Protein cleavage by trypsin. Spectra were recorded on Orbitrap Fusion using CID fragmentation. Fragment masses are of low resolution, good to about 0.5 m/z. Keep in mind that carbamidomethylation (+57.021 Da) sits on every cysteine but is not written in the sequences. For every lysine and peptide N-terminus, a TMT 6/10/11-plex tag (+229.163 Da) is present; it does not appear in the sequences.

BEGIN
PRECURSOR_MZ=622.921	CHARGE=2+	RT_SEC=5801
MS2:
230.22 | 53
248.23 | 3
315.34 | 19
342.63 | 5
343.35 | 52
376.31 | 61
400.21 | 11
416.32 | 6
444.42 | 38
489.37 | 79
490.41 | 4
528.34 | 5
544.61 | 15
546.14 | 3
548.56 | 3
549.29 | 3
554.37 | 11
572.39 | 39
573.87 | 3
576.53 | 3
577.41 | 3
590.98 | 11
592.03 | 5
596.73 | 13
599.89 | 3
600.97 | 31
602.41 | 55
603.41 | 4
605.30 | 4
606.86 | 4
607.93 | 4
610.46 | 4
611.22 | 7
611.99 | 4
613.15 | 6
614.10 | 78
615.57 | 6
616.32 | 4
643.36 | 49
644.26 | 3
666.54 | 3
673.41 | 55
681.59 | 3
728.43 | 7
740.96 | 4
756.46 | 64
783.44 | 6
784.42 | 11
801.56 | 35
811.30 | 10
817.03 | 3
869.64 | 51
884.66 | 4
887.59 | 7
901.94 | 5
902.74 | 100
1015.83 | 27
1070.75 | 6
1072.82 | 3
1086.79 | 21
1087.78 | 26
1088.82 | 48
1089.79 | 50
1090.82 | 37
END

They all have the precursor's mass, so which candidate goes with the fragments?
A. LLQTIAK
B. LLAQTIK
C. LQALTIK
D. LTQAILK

LTQAILK, labeled D.

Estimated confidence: 0.99
Peak annotations:
902.74: y6
489.37: y2
614.10: p-18^2+
756.46: b5
376.31: y1
602.41: y3
673.41: y4
343.35: b1
869.64: b6
643.36: b4
572.39: b3
444.42: b2
801.56: y5
315.34: a1
544.61: a3
554.37: b3-18
784.42: y5-17
416.32: a2
490.41: y2 isotope
603.41: y3 isotope
884.66: y6-18
644.26: b4 isotope